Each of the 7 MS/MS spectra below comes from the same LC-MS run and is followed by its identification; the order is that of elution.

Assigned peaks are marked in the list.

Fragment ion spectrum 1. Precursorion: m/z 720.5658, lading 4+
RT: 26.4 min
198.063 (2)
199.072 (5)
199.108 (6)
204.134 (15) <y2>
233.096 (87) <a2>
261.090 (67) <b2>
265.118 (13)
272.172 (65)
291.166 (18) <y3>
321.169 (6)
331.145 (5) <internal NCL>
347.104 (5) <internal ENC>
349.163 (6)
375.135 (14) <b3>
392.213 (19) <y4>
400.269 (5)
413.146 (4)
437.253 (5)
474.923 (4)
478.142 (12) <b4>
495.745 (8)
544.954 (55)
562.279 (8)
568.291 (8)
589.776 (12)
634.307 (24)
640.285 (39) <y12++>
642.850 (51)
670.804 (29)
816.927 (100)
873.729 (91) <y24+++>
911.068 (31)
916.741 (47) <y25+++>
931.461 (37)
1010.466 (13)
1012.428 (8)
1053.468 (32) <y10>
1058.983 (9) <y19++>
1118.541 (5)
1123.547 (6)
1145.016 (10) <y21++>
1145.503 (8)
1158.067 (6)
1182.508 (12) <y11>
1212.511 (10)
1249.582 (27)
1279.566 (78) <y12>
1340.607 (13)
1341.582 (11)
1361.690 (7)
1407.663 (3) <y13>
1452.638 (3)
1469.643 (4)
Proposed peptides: {"MENCLGDSRHEAEKPETSENTETSGK": "99%"}

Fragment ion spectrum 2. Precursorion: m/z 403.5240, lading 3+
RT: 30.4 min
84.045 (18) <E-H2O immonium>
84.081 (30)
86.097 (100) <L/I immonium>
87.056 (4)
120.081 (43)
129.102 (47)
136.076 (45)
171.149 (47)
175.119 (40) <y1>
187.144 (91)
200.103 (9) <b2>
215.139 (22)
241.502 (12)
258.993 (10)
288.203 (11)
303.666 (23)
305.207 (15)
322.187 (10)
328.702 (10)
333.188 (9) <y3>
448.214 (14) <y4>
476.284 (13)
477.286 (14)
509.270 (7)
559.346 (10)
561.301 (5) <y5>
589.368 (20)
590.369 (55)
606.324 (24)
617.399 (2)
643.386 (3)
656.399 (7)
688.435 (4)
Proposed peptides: {"AQMSTEIDSAR": "99%"}

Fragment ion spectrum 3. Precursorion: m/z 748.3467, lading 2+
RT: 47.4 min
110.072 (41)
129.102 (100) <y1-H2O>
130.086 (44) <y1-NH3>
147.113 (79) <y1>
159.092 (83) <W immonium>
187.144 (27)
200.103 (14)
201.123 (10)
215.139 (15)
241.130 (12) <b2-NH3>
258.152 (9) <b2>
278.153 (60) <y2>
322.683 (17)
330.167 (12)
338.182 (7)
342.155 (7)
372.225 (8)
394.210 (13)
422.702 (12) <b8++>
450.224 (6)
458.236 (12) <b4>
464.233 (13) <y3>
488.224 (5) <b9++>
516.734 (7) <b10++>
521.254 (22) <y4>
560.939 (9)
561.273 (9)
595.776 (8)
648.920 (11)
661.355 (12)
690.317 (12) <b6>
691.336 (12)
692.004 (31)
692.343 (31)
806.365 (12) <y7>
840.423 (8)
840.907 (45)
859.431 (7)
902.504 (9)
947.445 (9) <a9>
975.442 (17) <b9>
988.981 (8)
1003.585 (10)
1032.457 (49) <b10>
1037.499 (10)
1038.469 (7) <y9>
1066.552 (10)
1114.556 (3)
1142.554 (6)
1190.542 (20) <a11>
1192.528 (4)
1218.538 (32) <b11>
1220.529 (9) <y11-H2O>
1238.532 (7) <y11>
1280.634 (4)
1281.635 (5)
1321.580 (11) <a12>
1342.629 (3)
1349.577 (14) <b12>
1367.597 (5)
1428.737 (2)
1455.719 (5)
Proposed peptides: {"TRAETMGPMGWMK": "99%"}

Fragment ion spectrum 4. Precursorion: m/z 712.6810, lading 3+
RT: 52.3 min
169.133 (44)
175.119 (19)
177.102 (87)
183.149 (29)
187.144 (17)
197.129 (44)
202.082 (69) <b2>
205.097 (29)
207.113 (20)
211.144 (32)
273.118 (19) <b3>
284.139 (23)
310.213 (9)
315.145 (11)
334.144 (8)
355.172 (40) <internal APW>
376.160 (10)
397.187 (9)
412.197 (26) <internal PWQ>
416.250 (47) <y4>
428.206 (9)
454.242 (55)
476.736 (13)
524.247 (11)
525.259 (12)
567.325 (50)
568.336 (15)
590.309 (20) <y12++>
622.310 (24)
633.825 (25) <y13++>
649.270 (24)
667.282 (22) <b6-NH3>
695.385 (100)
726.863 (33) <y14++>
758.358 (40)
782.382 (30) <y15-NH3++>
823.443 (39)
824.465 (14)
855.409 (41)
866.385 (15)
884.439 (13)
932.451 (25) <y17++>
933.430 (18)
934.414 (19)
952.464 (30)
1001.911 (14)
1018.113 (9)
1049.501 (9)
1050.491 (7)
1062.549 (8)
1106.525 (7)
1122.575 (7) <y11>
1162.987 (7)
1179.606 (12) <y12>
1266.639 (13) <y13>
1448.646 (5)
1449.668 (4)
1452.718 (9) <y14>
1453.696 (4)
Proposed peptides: {"SNAPWQWSGPASHNSLPATK": "90%"}

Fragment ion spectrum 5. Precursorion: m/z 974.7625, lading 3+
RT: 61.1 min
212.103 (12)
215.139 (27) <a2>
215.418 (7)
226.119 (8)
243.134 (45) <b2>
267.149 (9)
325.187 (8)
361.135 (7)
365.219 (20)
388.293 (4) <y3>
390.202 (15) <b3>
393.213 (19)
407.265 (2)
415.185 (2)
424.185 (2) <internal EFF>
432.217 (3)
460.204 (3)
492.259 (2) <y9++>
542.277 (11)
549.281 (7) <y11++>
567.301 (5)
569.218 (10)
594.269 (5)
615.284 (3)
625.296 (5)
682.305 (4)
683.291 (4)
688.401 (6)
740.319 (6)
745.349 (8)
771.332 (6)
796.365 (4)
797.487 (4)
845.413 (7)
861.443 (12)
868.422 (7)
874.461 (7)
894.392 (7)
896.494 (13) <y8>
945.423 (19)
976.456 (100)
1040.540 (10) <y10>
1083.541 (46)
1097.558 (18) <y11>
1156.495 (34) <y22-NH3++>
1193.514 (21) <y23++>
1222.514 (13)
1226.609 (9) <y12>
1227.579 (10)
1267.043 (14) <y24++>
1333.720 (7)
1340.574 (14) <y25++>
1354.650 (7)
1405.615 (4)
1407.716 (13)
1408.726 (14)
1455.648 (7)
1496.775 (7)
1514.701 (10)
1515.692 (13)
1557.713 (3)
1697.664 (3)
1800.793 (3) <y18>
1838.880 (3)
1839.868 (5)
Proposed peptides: {"LEFFGFEDHDETGGDEGGSGSSNYKIK": "90%"}

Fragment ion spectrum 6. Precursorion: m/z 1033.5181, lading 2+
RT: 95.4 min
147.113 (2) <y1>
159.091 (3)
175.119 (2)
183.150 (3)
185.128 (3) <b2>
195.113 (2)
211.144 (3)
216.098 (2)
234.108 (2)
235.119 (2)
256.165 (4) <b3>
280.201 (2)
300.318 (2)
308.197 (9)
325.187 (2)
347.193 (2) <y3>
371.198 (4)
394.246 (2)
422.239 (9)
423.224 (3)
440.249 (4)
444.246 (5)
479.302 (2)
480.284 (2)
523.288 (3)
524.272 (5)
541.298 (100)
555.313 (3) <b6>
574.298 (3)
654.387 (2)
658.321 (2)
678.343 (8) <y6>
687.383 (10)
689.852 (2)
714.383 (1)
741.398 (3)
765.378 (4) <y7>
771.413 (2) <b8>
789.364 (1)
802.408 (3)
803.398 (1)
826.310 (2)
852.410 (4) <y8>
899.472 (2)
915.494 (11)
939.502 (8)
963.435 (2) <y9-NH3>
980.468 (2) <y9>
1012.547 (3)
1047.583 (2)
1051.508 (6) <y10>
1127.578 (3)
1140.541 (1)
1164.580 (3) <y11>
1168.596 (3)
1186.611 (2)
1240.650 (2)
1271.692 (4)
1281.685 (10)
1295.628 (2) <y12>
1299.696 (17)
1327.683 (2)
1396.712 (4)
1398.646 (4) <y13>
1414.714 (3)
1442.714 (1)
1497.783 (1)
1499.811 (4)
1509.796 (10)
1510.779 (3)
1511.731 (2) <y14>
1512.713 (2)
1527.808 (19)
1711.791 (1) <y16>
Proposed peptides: {"IAAVEALCMLAQSSPSFAEK": "90%"}

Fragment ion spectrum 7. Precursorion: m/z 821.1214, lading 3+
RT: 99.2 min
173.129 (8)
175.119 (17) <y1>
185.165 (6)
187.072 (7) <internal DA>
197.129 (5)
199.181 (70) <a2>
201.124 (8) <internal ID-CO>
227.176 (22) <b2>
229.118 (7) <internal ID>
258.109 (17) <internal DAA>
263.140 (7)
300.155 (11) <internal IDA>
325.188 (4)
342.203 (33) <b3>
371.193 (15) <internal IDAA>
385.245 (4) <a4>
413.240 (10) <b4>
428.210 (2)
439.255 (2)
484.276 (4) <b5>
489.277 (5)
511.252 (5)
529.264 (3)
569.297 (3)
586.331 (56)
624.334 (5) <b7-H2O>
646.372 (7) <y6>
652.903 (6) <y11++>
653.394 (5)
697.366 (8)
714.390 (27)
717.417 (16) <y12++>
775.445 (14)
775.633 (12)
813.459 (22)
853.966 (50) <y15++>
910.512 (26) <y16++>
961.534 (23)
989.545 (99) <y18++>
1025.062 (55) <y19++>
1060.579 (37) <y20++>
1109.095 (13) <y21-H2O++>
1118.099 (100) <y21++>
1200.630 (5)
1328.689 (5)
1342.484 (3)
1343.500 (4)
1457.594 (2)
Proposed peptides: {"LIDAAGTLGTDELRLLYGMALVR": "90%"}

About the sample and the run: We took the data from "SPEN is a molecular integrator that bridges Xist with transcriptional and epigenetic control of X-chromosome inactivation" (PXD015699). The sample was taken from Mus musculus. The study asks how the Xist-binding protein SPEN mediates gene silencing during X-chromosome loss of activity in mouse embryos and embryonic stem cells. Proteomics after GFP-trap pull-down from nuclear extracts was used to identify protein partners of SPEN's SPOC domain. The sample: material: nuclear extract; extract: GFP-trap immunoprecipitate. The digesting enzyme was trypsin. Run on Q Exactive HF-X, fragmented with HCD.